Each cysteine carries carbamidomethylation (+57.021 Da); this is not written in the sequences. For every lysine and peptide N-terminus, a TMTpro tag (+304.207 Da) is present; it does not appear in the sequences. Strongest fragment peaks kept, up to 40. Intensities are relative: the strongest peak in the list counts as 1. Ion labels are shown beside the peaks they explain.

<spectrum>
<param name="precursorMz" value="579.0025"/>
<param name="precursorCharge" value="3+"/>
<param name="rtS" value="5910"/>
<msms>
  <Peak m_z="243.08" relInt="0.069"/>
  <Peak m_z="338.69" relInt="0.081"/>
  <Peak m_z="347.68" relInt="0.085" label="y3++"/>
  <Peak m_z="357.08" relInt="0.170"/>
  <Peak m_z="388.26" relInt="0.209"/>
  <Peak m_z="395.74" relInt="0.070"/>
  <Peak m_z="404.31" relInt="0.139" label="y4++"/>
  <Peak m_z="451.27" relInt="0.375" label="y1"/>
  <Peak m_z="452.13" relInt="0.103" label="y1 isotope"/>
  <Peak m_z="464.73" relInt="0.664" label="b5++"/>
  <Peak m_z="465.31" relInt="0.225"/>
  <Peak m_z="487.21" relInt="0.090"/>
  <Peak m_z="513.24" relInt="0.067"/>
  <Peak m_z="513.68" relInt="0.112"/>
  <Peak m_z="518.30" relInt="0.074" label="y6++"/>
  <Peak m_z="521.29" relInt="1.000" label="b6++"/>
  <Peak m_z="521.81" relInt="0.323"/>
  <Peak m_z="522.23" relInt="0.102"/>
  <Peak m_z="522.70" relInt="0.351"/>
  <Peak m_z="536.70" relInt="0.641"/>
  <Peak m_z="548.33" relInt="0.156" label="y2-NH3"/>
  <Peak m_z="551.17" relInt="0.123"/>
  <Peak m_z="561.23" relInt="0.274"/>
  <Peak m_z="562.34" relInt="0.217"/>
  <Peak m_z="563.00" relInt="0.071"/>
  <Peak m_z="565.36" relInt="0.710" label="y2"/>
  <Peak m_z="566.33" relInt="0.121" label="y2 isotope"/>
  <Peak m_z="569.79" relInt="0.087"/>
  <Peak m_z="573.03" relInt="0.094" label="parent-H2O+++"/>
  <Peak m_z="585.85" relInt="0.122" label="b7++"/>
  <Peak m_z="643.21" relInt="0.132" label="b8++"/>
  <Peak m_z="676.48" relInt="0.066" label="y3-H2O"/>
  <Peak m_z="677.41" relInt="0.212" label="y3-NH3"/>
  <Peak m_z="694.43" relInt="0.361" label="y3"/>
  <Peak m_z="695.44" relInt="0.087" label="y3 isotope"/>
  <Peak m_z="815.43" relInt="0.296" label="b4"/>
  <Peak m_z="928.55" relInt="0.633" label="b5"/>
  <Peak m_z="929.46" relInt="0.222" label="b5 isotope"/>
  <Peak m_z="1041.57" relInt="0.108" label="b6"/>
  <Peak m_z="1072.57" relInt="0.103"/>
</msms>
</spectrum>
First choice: TFFDILENK
Assignment confidence: confident
PTMs: only the fixed ones | Monoisotopic mass: 1733.9849 Da | Precursor mass error: +0.4 ppm | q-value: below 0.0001 | Neutral mass: 1733.986 Da | Residues the ladder does not order: T1-F3

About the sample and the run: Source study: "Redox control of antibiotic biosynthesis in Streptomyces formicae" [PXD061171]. Species sampled: Streptomyces formicae. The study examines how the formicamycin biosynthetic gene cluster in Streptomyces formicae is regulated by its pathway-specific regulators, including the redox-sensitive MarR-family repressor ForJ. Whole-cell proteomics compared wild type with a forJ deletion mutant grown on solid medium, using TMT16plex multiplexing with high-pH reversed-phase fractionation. Experimental condition: material: whole-cell biomass; medium: SFM agar; time: 5 days growth. Protein digestion was performed with trypsin. The spectra come from Orbitrap Eclipse, and fragmentation was by CID. Fragment tolerance: 0.5 m/z.